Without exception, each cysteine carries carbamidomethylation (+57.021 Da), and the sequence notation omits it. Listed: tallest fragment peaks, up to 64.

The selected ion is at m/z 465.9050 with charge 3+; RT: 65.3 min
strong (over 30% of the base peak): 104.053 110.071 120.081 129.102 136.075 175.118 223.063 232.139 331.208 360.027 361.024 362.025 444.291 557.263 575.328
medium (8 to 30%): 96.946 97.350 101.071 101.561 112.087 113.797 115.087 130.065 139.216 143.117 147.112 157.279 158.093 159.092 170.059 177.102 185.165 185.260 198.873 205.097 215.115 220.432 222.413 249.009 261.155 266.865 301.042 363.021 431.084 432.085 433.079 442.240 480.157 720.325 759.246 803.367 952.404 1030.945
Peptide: DLRGDYTMLVGR 0.99
Theoretical neutral mass: 1394.6976 Da; Precursor mass error: -3.2 ppm; From protein: Pup--protein ligase (NITMOv2_0805, A0A0K2G8H4); Precursor neutral mass: 1394.693 Da; Order not shown by the fragments: D1-G4
Peaks accounted for: {"imm(M)": 104.053, "imm(R-NH3)": 112.087, "imm(Y)": 136.075, "y1-NH3+": 158.093, "y1+": 175.118, "y2-NH3+": 215.115, "y2+": 232.139, "y3+": 331.208, "b4+": 442.240, "y4+": 444.291, "b5+": 557.263, "y5+": 575.328, "b6+": 720.325, "b7-H2O+": 803.367, "b8+": 952.404}

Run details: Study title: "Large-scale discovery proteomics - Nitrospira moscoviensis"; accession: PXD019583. In terms of species, the sample is from Nitrospira moscoviensis. Sample details: run type: fraction series; strain: M-1; genome: NZ_CP011801.1; material: cells; medium: NOB mineral salts medium with nitrite; setting: membrane bioreactor, steady state; extract: soluble protein fraction, high pH reversed-phase fractionated; fraction: high pH fraction 8. The enzyme used for digestion was trypsin. For these measurements the instrument was Q Exactive.